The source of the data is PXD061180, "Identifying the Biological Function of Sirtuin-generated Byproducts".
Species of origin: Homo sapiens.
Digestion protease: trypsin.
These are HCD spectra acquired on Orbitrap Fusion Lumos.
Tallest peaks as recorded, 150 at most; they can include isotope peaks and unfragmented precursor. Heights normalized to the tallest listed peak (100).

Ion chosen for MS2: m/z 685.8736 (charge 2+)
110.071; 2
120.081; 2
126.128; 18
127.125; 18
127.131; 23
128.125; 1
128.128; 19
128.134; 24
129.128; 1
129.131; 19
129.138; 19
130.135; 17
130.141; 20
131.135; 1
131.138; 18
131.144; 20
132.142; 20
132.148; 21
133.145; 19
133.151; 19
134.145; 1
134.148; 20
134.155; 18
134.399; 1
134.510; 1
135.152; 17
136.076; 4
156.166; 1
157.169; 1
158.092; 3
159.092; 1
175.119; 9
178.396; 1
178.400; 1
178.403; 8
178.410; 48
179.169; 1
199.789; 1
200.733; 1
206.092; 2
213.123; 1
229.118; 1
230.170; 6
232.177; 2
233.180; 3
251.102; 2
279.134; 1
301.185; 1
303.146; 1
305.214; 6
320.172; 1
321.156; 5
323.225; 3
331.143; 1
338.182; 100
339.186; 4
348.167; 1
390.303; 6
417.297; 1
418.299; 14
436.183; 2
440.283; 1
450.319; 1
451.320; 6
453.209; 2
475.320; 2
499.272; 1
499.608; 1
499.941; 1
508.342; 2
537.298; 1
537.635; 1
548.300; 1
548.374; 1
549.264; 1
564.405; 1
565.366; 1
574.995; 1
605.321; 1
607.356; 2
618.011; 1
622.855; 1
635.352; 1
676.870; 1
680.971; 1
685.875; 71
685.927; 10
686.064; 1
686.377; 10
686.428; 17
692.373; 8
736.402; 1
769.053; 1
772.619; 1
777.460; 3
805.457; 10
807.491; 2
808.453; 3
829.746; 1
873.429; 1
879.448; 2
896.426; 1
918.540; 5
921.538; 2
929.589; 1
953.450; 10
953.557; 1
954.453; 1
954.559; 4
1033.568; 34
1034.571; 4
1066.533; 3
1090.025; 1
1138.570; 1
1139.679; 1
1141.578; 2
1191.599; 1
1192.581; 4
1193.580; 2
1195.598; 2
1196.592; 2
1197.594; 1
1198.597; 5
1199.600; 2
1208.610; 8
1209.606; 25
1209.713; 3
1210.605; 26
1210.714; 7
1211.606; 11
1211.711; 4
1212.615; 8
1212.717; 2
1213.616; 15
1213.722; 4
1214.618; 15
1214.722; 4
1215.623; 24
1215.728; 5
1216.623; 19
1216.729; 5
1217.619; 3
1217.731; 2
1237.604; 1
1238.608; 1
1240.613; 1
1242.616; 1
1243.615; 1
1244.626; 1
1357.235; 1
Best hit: (+304.21)-LGC(+57.02)GLLDYR (confident, 99%)
Intensity explained: 64%; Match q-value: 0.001; Species: Homo sapiens; Observed mass: 1369.733 Da
Annotated peaks:
y1 +R: 175.119
y2 +Y: 338.182
y3 +D: 453.209
y6 +GLL: 736.402
y7 +C(+57.02): 896.426
y8 +G: 953.450
b1 +(+304.21)-L: 418.299
b2 +G: 475.320
b3 +C(+57.02): 635.352
b4 +G: 692.373
b5 +L: 805.457
b6 +L: 918.540
b7 +D: 1033.568
y1-NH3: 158.092
y2-H2O: 320.172
y2-NH3: 321.156
y3-NH3: 436.183
y4-NH3: 549.264
a1: 390.303
a3: 607.356
a5: 777.460
precursor-H2O²⁺: 676.870
precursor²⁺: 685.875
int(LD): 229.118
int(C(+57.02)GL): 331.143
immonium Y: 136.076
intact tag: 305.214
reporter ion: 126.128
reporter ion: 127.125
reporter ion: 127.131
reporter ion: 128.125
reporter ion: 128.128
reporter ion: 128.134
reporter ion: 129.128
reporter ion: 129.131
reporter ion: 129.138
reporter ion: 130.135
reporter ion: 130.141
reporter ion: 131.135
reporter ion: 131.138
reporter ion: 131.144
reporter ion: 132.142
reporter ion: 132.148
reporter ion: 133.145
reporter ion: 133.151
reporter ion: 134.145
reporter ion: 134.148
reporter ion: 134.155
reporter ion: 135.152
y2 M+1: 339.186
precursor²⁺ M+1: 686.377
y8 M+1: 954.453
b7 M+1: 1034.571
Likely co-fragmented peptide: (+304.21)-IFGGEIK(+304.21)/2 at m/z 686.43, with y1 451.320, y2 564.405, b2 565.366, y5 807.491, b5 808.453, b6 921.538, y6 954.559